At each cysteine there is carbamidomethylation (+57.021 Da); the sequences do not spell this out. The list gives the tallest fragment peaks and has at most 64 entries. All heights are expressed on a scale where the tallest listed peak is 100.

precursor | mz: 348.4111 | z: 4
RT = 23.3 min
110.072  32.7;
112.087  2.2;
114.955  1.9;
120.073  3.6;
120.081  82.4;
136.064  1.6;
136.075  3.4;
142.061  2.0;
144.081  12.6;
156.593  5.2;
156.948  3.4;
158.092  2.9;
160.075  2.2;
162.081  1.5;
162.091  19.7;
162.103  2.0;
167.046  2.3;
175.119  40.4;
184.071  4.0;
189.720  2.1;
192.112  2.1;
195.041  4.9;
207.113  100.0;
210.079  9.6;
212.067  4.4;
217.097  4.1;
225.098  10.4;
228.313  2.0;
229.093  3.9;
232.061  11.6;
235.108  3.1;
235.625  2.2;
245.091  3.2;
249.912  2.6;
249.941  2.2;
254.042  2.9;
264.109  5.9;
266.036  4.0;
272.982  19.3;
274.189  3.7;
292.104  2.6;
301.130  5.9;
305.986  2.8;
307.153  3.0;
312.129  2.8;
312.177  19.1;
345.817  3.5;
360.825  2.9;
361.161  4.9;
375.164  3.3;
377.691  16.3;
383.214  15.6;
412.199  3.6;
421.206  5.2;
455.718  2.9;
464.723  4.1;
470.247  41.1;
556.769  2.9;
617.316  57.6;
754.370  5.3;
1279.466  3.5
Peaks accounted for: 175.119 -> y1 +R; 312.177 -> y2 +H; 156.593 -> y2²⁺; 383.214 -> y3 +A; 192.112 -> y3²⁺; 470.247 -> y4 +S; 235.625 -> y4²⁺; 617.316 -> y5 +F; 754.370 -> y6 +H; 377.691 -> y6²⁺; 421.206 -> y7²⁺ +S; 464.723 -> y8²⁺ +S; 235.108 -> b2 +SF; 158.092 -> y1-NH3; 412.199 -> y7-H2O²⁺; 455.718 -> y8-H2O²⁺; 217.097 -> b2-H2O; 207.113 -> a2; 225.098 -> SH internal; 229.093 -> NN internal; 312.129 -> SSH internal; 110.072 -> immonium H; 112.087 -> immonium R-NH3; 120.081 -> immonium F
Peptide call: SFNNSSHFSAHR
Match confidence: confident
Lower-ranked matches: none
Modifications: none
Monoisotopic mass: 1389.6174 Da
Mass error: -1.5 ppm
Matched intensity: 73%
Cleavages seen: 9 of 11
Protein: Zinc finger and SCAN domain-containing protein 29 (ZSCAN29, Q8IWY8)
Location: 770-781
Taxon: Homo sapiens

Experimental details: The sample was prepared from Homo sapiens. The proteins were cleaved with trypsin. Fragmentation type: HCD.